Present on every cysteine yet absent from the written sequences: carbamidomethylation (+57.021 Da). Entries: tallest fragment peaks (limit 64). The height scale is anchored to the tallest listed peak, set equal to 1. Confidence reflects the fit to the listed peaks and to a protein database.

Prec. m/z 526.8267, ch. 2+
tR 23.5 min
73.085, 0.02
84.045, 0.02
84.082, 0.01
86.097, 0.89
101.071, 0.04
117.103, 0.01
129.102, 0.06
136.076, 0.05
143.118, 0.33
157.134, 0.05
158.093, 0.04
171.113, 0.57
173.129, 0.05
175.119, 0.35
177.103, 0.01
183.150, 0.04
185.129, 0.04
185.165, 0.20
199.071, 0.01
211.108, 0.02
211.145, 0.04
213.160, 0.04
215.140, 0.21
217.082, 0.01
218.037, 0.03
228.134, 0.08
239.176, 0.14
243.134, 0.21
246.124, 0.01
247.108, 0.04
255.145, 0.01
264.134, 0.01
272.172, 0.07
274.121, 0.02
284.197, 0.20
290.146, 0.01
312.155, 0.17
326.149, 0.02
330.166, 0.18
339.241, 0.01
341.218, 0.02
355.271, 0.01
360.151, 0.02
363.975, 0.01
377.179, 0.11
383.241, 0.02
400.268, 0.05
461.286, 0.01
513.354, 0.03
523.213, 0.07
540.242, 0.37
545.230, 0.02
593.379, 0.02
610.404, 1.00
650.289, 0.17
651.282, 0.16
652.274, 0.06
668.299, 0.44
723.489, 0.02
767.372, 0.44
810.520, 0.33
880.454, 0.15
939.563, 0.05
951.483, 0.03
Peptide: IESLPIKPR (firm)
Error: -0.1 ppm
Cleavages seen: 8 of 8
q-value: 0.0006
Protein's organism: Mus musculus
Measured neutral mass: 1051.639 Da
Fragment assignments: 84.045 -> Imm-E-H2O | 84.082 -> Imm-K-NH3 | 86.097 -> Imm-L/I | 158.093 -> y1-NH3 | 175.119 -> y1 | 183.150 -> LP-CO internal | 199.071 -> ES-H2O internal | 211.145 -> LP internal | 215.140 -> a2 | 217.082 -> ES internal | 243.134 -> b2 | 255.145 -> y2-NH3 | 272.172 -> y2 | 312.155 -> b3-H2O | 330.166 -> b3 | 339.241 -> PIK internal | 383.241 -> y3-NH3 | 400.268 -> y3 | 513.354 -> y4 | 593.379 -> y5-NH3 | 610.404 -> y5 | 723.489 -> y6 | 810.520 -> y7 | 939.563 -> y8

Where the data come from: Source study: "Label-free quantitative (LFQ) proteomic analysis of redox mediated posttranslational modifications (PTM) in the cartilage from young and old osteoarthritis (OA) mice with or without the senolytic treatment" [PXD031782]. The sample is from Mus musculus. Digestion enzyme: trypsin. Data were collected on Q Exactive HF.